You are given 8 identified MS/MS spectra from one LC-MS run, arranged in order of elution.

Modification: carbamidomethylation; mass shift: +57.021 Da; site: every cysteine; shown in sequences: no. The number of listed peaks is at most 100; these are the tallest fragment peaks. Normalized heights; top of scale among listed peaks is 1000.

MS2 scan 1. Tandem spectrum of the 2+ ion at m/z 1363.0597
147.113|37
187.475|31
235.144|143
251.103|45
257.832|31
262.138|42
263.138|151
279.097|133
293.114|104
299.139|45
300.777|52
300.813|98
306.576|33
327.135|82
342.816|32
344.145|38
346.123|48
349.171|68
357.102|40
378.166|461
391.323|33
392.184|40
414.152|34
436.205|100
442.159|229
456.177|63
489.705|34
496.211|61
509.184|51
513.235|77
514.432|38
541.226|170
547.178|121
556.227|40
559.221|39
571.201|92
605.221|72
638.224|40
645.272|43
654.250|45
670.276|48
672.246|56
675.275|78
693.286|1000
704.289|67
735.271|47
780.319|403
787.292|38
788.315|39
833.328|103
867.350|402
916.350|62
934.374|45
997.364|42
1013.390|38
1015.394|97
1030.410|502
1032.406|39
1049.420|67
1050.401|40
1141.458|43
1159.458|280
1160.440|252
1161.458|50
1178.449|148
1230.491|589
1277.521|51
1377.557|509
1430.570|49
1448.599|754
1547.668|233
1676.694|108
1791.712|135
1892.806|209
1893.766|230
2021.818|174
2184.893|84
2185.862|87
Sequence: VYDYYETDEVAFAEYSSPCSSDK
ID confidence: 99%
Not ruled out: none
Precursor mass error: -0.5 ppm
Share of listed intensity explained: 84%
Labelled peaks: {"693.286": "y6", "1448.599": "y13", "1230.491": "y11", "1377.557": "y12", "1030.410": "y9", "378.166": "b3", "780.319": "y7", "867.350": "y8", "1159.458": "y10", "1160.440": "b9-18", "1547.668": "y14", "442.159": "int YDY", "1892.806": "y17", "2021.818": "y18", "541.226": "b4", "263.138": "b2", "1178.449": "b9", "235.144": "a2", "1791.712": "y16", "279.097": "int YD", "547.178": "int PCSSD", "1676.694": "y15", "293.114": "int YE", "833.328": "b6", "436.205": "y4", "571.201": "int DYYE", "2184.893": "y19", "327.135": "int YY", "675.275": "y6-18", "513.235": "a4", "605.221": "int YDYY", "349.171": "y3", "704.289": "b5", "1049.420": "b8", "456.177": "int YYE", "1277.521": "b10", "509.184": "int YETD", "1430.570": "y13-18", "346.123": "int ETD", "934.374": "b7", "251.103": "int YS", "299.139": "int YY-28", "1141.458": "y10-18", "262.138": "y2", "344.145": "int DEV", "1013.390": "y9-17", "147.113": "y1"}

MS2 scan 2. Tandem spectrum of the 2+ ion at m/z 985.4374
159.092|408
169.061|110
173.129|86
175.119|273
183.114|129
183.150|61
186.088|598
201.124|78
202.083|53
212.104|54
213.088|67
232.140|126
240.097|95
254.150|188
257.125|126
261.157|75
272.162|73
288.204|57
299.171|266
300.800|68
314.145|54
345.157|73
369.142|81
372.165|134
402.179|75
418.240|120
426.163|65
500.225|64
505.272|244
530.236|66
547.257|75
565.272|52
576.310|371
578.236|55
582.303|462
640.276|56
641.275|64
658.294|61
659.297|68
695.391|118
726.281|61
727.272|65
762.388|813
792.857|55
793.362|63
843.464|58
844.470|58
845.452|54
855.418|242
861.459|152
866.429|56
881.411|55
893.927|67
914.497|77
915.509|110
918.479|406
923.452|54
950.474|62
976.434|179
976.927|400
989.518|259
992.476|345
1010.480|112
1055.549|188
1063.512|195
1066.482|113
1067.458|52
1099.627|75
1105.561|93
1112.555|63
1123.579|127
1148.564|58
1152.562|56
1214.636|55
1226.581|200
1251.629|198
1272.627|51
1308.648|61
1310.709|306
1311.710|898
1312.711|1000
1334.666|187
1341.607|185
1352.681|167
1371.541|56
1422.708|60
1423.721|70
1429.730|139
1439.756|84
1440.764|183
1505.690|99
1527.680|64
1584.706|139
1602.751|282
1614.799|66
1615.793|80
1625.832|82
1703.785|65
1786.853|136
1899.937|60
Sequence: QGAEGWDYAHCLPYFR
ID confidence: 99%
Not ruled out: none
Precursor mass error: +1.3 ppm
Share of listed intensity explained: 31%
Taxon: Rattus norvegicus
Labelled peaks: {"186.088": "b2", "582.303": "y4", "159.092": "W immonium", "976.927": "precursor-17^2+", "992.476": "y7", "175.119": "y1", "855.418": "y6", "1226.581": "y9", "1063.512": "y8", "1341.607": "y10", "976.434": "precursor-18^2+", "1584.706": "y12", "372.165": "int YAH", "257.125": "b3", "695.391": "y5", "169.061": "b2-17", "240.097": "b3-17", "369.142": "b4-17", "426.163": "b5-17", "727.272": "b7-17", "1527.680": "y11", "793.362": "y12^2+ isotope", "726.281": "b7-18", "1371.541": "b12-17", "792.857": "y12^2+", "565.272": "y4-17"}

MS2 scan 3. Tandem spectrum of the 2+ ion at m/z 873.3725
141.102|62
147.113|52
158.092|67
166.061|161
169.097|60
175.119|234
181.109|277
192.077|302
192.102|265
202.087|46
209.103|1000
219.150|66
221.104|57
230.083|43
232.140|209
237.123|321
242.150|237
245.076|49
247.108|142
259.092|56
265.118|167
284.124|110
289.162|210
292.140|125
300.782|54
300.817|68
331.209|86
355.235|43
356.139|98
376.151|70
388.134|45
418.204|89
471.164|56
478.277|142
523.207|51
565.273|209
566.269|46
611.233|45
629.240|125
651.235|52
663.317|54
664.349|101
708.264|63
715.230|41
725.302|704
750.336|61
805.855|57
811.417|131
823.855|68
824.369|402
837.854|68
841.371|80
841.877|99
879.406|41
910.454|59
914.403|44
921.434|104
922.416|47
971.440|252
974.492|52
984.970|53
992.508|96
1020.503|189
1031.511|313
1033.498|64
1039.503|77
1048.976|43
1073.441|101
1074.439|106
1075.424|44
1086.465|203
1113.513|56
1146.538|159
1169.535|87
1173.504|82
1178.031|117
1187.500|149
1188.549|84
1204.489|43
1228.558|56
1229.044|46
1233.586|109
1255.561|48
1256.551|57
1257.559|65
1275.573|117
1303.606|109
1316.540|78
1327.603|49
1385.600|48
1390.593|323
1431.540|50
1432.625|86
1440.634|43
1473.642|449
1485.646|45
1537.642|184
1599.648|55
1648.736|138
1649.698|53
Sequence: AHM(+15.99)DEDGYFWFVGR
ID confidence: 99%
Not ruled out: none
Precursor mass error: +0.0 ppm
Share of listed intensity explained: 37%
Taxon: Rattus norvegicus
Labelled peaks: {"209.103": "b2", "1473.642": "y12-64", "1390.593": "y11", "1031.511": "y8", "181.109": "a2", "175.119": "y1", "232.140": "y2", "1537.642": "y12", "1146.538": "y9", "478.277": "y4", "811.417": "y6", "292.140": "b3-64", "1275.573": "y10", "841.877": "precursor-64^2+ isotope", "356.139": "b3", "331.209": "y3", "841.371": "precursor-64^2+", "837.854": "y13^2+", "158.092": "y1-17", "1257.559": "y10-18", "708.264": "b11^2+", "805.855": "y13-64^2+", "471.164": "b4", "651.235": "b6-64", "974.492": "y7", "715.230": "b6"}

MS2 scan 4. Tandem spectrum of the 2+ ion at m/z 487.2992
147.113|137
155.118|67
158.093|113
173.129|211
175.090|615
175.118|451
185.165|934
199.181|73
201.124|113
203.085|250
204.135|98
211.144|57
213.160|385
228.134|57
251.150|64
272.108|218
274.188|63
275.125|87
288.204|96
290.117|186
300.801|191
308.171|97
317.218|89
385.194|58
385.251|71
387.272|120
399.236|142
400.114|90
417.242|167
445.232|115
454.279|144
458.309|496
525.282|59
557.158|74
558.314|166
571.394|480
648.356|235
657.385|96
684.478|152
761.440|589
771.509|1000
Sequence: AMSLIALVR
ID confidence: 99%
Not ruled out: none
Precursor mass error: +5.0 ppm
Share of listed intensity explained: 66%
Labelled peaks: {"771.509": "y7", "185.165": "int LV-28", "175.090": "a2", "458.309": "y4", "571.394": "y5", "175.118": "y1", "213.160": "int LV", "203.085": "b2", "272.108": "b3-18", "173.129": "int SL-28", "290.117": "b3", "684.478": "y6", "387.272": "y3", "201.124": "int SL", "158.093": "y1-17", "274.188": "y2", "385.194": "b4-18"}

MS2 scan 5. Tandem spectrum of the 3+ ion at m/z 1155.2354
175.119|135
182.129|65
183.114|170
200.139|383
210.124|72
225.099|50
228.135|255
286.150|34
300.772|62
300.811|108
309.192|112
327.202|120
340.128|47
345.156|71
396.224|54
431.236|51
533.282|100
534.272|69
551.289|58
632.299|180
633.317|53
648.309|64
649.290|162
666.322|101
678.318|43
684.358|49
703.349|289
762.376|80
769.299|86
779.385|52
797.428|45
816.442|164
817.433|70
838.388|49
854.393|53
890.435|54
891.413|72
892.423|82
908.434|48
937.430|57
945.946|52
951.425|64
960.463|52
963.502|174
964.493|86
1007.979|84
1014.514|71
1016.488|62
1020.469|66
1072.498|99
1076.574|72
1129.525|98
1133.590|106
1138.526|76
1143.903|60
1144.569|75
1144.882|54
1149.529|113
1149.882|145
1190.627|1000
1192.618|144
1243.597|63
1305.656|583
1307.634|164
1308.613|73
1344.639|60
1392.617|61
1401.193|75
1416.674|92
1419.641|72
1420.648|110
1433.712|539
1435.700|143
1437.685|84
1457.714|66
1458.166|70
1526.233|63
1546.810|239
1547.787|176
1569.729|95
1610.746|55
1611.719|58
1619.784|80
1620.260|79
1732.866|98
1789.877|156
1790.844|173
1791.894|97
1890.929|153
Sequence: QVVSHDLEEETGLHTGWIQNGGLFIASNQQR
ID confidence: 99%
Not ruled out: none
Precursor mass error: -2.1 ppm
Share of listed intensity explained: 46%
Taxon: Rattus norvegicus
Labelled peaks: {"1190.627": "y11", "200.139": "a2", "703.349": "y6", "228.135": "b2", "632.299": "y5", "963.502": "y8", "816.442": "y7", "649.290": "b6-17", "175.119": "y1", "327.202": "b3", "309.192": "b3-18", "1420.648": "b13-17", "1133.590": "y10", "666.322": "b6", "533.282": "b5-18", "1416.674": "b26^2+", "1007.979": "b18-17^2+", "1437.685": "b13", "762.376": "b7-17", "210.124": "b2-18", "1076.574": "y9", "891.413": "b8-17", "345.156": "int TGW", "534.272": "b5-17", "1020.469": "b9-17", "648.309": "b6-18", "951.425": "b17-17^2+", "1016.488": "b18^2+", "551.289": "b5", "890.435": "b8-18", "396.224": "b4-18", "431.236": "y3", "225.099": "int SH", "838.388": "b15^2+", "908.434": "b8", "340.128": "int SHD", "286.150": "y2-17"}

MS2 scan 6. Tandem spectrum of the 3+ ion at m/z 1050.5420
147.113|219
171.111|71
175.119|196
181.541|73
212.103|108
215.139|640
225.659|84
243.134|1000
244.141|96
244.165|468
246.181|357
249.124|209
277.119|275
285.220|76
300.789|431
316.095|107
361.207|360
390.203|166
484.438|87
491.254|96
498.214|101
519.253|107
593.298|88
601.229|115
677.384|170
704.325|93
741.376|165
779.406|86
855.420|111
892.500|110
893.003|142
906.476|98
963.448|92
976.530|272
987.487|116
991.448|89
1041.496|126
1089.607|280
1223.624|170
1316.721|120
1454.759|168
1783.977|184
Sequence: IEFEGQSVDFVDPNKQNLIAEVSTKDVK
ID confidence: 90%
Not ruled out: none
Precursor mass error: +3.6 ppm
Share of listed intensity explained: 56%
Taxon: Rattus norvegicus
Labelled peaks: {"243.134": "b2", "215.139": "a2", "361.207": "y3", "246.181": "y2", "1089.607": "y10", "277.119": "int EF", "976.530": "y9", "147.113": "y1", "249.124": "int EF-28", "1783.977": "y16", "677.384": "y6", "390.203": "b3", "893.003": "y16^2+ isotope", "892.500": "y16^2+", "212.103": "int PN", "704.325": "b6"}

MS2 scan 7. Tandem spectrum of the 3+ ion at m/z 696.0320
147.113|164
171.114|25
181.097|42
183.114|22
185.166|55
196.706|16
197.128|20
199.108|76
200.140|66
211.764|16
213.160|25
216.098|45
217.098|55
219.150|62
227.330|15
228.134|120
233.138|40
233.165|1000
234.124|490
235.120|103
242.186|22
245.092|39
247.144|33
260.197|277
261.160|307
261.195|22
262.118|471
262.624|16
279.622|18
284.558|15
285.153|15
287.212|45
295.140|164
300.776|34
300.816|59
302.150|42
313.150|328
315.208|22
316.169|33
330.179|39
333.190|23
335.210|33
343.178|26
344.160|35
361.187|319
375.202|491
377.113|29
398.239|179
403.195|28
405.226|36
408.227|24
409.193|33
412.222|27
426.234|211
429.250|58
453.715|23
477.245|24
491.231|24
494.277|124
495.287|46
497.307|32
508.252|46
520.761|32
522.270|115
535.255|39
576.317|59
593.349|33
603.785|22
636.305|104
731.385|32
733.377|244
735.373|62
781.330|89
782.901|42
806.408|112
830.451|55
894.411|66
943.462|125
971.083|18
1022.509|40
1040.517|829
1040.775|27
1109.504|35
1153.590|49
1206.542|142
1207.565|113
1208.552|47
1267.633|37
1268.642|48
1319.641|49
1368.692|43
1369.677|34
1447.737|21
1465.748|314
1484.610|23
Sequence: FINFVPTNLPHAVTCDIK
ID confidence: 99%
Not ruled out: none
Precursor mass error: +1.2 ppm
Share of listed intensity explained: 78%
Labelled peaks: {"233.165": "a2", "1040.517": "y9", "375.202": "b3", "234.124": "int NF-28", "262.118": "int NF", "313.150": "int PTN", "361.187": "int NFV", "1465.748": "y13", "261.160": "b2", "260.197": "y2", "733.377": "y13^2+", "426.234": "int PTNL", "295.140": "int PTN-18", "147.113": "y1", "943.462": "y8", "494.277": "a4", "228.134": "int IN", "522.270": "b4", "806.408": "y7", "636.305": "y5", "235.120": "int PH", "199.108": "int PT", "200.140": "int IN-28", "219.150": "int FV-28", "735.373": "y6", "1153.590": "y10", "1268.642": "y11 isotope", "216.098": "int TN", "1368.692": "y12", "181.097": "int PT-18", "782.901": "y14^2+", "1022.509": "y9-18", "535.255": "y4", "1267.633": "y11", "405.226": "int PHAV", "247.144": "int FV", "520.761": "y9^2+", "377.113": "int TCD", "412.222": "int VPTN", "171.114": "int AV", "242.186": "y2-18", "1447.737": "y13-18", "197.128": "int VP"}

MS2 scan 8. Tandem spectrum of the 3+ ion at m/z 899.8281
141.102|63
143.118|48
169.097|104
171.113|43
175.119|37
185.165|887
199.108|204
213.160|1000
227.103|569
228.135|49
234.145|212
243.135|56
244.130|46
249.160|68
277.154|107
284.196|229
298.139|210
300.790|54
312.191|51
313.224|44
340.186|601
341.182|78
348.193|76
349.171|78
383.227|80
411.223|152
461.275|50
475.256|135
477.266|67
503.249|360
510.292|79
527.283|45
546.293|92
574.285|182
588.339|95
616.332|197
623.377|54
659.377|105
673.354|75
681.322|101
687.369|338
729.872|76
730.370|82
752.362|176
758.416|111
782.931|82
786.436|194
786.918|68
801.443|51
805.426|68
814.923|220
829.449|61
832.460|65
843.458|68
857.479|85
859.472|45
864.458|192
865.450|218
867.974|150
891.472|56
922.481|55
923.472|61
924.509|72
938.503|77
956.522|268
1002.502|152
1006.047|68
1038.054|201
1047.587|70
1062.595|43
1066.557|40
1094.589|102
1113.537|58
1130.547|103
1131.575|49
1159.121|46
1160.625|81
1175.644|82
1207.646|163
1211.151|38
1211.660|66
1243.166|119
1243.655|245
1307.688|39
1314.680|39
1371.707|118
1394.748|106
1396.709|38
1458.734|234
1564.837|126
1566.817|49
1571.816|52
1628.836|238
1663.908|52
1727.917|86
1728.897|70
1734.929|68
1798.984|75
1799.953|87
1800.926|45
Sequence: IVAPELYIAVGISGAIQHLAGM(+15.99)KDSK
ID confidence: 99%
Not ruled out: none
Precursor mass error: +2.0 ppm
Share of listed intensity explained: 79%
Taxon: Rattus norvegicus
Labelled peaks: {"213.160": "b2", "185.165": "a2", "340.186": "int PEL", "227.103": "int PE", "503.249": "int PELY", "687.369": "int PELYIA", "956.522": "y19^2+", "1243.655": "y11", "1628.836": "y16", "1458.734": "y14", "284.196": "b3", "814.923": "y16^2+", "865.450": "y8", "234.145": "y2", "298.139": "int APE", "199.108": "int PE-28", "1038.054": "y20^2+", "616.332": "int PELYI", "786.436": "b7", "864.458": "y17^2+", "752.362": "y7", "1207.646": "y23^2+", "411.223": "int APEL", "1002.502": "y9", "1564.837": "y16-64", "1243.166": "y24^2+", "1371.707": "y13", "277.154": "int LY", "169.097": "int AP", "1130.547": "y10", "1094.589": "y21^2+", "681.322": "y6", "1727.917": "y17", "782.931": "y16-64^2+", "730.370": "y14^2+ isotope", "1175.644": "y23-64^2+", "510.292": "b5", "349.171": "y3", "938.503": "y9-64", "348.193": "int YIA", "729.872": "y14^2+", "1006.047": "y20-64^2+", "249.160": "int LY-28", "805.426": "y23^3+", "477.266": "y4", "832.460": "y17-64^2+", "141.102": "int AP-28", "1113.537": "y10-17", "243.135": "int EL", "891.472": "y18-17^2+", "623.377": "b6", "1571.816": "y15", "1663.908": "y17-64", "801.443": "y8-64", "461.275": "int LYIA", "228.135": "int AVG", "143.118": "int VA-28", "244.130": "int KD", "1159.121": "y22^2+", "171.113": "int VA", "1062.595": "y21-64^2+", "1066.557": "y10-64", "1314.680": "y12"}

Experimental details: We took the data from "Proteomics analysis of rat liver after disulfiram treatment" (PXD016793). Sample: Rattus norvegicus. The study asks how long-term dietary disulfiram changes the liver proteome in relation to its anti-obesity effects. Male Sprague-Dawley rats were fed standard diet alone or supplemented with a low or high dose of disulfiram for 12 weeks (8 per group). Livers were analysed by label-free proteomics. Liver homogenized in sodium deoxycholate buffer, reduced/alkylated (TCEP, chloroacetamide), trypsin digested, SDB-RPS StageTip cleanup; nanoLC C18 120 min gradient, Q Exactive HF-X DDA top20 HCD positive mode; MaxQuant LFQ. Sample conditions: strain: Sprague-Dawley; material: liver; treatment: disulfiram; dose: 100 mg/kg body weight; medium: standard diet; time: 12 weeks. The sample was digested using trypsin. Fragmentation was carried out by HCD.